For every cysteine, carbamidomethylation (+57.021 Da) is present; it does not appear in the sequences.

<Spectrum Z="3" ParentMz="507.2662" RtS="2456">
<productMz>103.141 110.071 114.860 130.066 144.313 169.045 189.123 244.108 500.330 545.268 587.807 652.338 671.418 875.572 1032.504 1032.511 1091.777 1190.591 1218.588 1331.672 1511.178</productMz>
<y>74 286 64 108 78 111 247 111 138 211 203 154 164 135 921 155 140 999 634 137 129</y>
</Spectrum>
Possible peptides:
#1 LGVHALSCHGWILG	0.50
#2 other	0.50
Neutral mass: 1518.777 Da
Matched peaks:
m/z 1190.591: a11
m/z 1032.504: b10
m/z 1218.588: b11
m/z 110.071: imm(H)
m/z 189.123: y2
m/z 1331.672: b12
m/z 244.108: int. GW

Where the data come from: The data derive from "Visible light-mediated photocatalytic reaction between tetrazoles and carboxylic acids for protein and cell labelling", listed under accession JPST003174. Digest: trypsin. Method used for fragmentation: HCD.